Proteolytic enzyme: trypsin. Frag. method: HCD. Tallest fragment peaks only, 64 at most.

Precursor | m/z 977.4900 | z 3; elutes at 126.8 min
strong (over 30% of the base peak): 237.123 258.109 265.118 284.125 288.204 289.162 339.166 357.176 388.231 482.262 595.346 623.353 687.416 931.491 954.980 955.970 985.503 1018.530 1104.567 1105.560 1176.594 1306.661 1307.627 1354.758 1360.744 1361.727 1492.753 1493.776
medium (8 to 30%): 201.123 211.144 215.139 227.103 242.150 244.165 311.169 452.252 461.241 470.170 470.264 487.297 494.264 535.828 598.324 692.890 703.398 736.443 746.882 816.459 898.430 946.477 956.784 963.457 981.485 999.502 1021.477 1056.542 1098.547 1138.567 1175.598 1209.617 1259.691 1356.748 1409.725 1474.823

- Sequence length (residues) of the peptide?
  Length: 28 residues.

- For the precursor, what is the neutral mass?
  2929.448 Da [(m/z − 1.00728) × 3].

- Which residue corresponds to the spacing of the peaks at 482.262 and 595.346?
  The distance between the peaks is 113.084, which fits the residue mass of leucine or isoleucine (L/I), 113.084.

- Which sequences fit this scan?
  IDGPVISESTPIAETIMASSN[+0.9840]ESLVVNR
Match probability: 99%
Other contenders: none found

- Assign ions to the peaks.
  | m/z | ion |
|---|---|
| 289.162 | y2 |
| 388.231 | y3 |
| 487.297 | y4 |
| 687.416 | y6 |
| 816.459 | y7 |
| 931.491 | y8 |
| 1018.530 | y9 |
| 1105.560 | y10 |
| 1176.594 | y11 |
| 1307.627 | y12 |
| 482.262 | b5 |
| 595.346 | b6 |
| 999.502 | b10 |
| 1409.725 | b14 |
| 981.485 | b10-H2O |
| 1492.753 | b15-H2O |
| 201.123 | a2 |

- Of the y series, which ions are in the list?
  y2, y3, y4, y6, y7, y8, y9, y10, y11 and y12.